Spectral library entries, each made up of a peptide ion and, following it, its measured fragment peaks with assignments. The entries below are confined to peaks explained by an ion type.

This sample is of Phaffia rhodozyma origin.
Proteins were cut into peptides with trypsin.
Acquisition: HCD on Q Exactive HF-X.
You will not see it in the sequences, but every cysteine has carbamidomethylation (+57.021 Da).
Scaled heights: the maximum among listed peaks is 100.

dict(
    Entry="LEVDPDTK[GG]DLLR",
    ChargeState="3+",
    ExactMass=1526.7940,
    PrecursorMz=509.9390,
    mz=np.array([175.119,185.092,187.107,213.087,215.102,215.139,243.134,288.202,401.287,430.253,457.230,516.314,527.288,536.293,593.807,758.454,859.499,974.525,1071.580]),
    relInt=np.array([25,11,9,17,8,70,55,7,15,7,7,24,22,100,8,14,16,18,18]),
    assignment=["y1","int(DP-28)","int(VD-28)","int(DP)","int(VD)","a2","b2","y2","y3","y6^2","b4","y4","y8-18^2","y8^2","y9^2","y5","y6","y7","y8"]
)
How sure: almost certain, 99%

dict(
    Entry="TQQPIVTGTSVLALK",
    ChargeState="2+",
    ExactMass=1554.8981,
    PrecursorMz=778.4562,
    mz=np.array([129.102,147.113,183.149,202.118,211.144,212.103,213.087,226.119,230.113,257.124,260.196,310.212,330.178,331.234,339.202,340.161,341.145,358.171,411.260,444.318,455.225,543.388,599.872,630.417,654.897,667.380,731.465,788.487,889.534,988.603,1101.686,1198.740,1309.774,1326.797]),
    relInt=np.array([4,6,9,5,9,7,4,3,100,6,5,5,3,6,5,3,9,33,3,7,2,3,6,5,35,3,4,22,39,21,7,90,9,8]),
    assignment=["y1-18","y1","int(PI-28)","a2","int(PI)","b2-18","b2-17","int(QP)","b2","int(QQ)","y2","int(PIV)","a3","y3","int(QPI)","b3-18","b3-17","b3","int(PIVT)","y4","b4","y5","y12^2","y6","y13-18^2","b6","y7","y8","y9","y10","y11","y12","y13-17","y13"]
)
How sure: almost certain, 99%

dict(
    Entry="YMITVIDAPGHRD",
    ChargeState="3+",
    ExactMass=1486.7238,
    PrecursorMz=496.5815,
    mz=np.array([110.071,136.076,173.128,185.165,187.144,197.128,201.123,213.160,215.139,229.118,267.116,290.145,291.143,295.111,326.661,346.179,427.204,429.234,440.715,484.227,490.251,540.774,564.251,581.279,652.315,767.343,880.426,979.498,1080.541]),
    relInt=np.array([25,96,40,21,22,25,35,9,23,16,100,8,40,41,9,7,7,7,11,20,8,7,7,88,76,65,46,19,9]),
    assignment=["imm(H)","imm(Y)","int(TV-28)","int(VI-28)","int(IT-28)","int(IT-18)","int(TV)","int(VI)","int(IT)","int(ID)","a2","y2","y5^2","b2","y6^2","int(MIT)","y3","int(TVID)","y8^2","y4","y9^2","y10^2","y5-17","y5","y6","y7","y8","y9","y10"]
)
How sure: almost certain, 99%